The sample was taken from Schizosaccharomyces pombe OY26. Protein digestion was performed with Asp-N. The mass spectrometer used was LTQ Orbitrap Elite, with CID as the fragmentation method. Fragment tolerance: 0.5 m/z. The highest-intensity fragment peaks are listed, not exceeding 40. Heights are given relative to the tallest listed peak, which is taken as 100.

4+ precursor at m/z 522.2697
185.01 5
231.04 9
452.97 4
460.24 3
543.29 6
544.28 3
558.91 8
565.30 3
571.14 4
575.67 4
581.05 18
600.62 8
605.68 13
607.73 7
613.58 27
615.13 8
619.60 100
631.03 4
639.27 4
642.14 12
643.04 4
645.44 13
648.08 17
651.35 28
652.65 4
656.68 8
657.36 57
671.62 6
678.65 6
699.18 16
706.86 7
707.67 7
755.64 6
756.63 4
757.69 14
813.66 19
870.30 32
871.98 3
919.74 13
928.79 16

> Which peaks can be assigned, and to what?
y17^3 or b17^3 = 619.60; b18^3 = 657.36; y17^2 or b17^2 = 928.79; y13^2 = 757.69; b2 or y2 = 231.04; y16^3 = 600.62; y10^2 = 615.13; y12^2 = 706.86; y11^2 = 671.62; b5 = 460.24; y9^2 = 565.30

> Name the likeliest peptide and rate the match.
DDGGDLTALVHERHPELLV
Posterior probability: 99%

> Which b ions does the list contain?
b5 and b18.